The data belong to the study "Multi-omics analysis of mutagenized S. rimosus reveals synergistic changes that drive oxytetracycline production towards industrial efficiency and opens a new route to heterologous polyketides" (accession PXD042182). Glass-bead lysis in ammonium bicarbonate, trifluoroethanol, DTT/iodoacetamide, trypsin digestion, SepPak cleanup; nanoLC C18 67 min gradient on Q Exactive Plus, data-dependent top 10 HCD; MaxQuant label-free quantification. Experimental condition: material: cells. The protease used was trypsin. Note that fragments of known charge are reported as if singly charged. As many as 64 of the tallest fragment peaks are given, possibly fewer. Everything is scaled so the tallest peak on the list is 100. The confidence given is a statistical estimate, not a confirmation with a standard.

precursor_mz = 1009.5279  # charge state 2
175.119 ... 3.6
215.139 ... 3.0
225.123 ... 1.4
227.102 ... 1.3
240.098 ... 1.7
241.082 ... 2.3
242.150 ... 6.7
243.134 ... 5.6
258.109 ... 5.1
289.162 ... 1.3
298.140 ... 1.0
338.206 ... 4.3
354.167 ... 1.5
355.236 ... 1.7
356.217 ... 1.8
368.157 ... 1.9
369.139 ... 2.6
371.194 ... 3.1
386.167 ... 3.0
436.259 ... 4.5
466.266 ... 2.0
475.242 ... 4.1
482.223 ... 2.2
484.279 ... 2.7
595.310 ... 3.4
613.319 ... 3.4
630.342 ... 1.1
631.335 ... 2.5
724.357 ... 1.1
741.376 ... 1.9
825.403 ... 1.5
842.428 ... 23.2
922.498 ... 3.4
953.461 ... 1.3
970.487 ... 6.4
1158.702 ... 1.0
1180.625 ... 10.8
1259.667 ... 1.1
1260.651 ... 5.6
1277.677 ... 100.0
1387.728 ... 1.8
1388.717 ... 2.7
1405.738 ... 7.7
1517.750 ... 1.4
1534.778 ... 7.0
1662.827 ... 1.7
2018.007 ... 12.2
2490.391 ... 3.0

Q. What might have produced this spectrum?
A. ELLQEQPPIQPNGVWNR
Confidence: secure, 99%
Next best: none found

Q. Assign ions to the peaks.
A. [(1277.677, "y11"), (842.428, "y7"), (1180.625, "y10"), (1405.738, "y12"), (1534.778, "y13"), (242.150, "internal LQ"), (970.487, "y8"), (1260.651, "y11-NH3"), (243.134, "b2"), (258.109, "internal QE"), (436.259, "internal QPPI"), (338.206, "b3-H2O"), (475.242, "y3"), (175.119, "y1"), (595.310, "b5-H2O"), (613.319, "b5"), (371.194, "internal LQE"), (386.167, "internal QEQ"), (215.139, "a2"), (484.279, "b4"), (1388.717, "y12-NH3"), (631.335, "y5"), (466.266, "b4-H2O"), (741.376, "b6"), (368.157, "internal QEQ-H2O"), (1387.728, "b12"), (356.217, "b3"), (1662.827, "y14"), (355.236, "internal LLQ"), (240.098, "internal QE-H2O"), (825.403, "y7-NH3"), (225.123, "b2-H2O"), (1517.750, "y13-NH3"), (953.461, "y8-NH3"), (289.162, "y2"), (724.357, "b6-NH3")]

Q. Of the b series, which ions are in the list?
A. b2, b3, b4, b5, b6 and b12.

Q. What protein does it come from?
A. L-glutamate gamma-semialdehyde dehydrogenase (rocA1, A0ABY3YXV7), residues 158 to 174.

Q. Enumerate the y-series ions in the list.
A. y1, y2, y3, y5, y7, y8, y10, y11, y12, y13 and y14.

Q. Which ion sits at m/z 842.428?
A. Ion: y7. m/z: 842.428. Corresponds to the last 7 residues (PNGVWNR), charge 1+.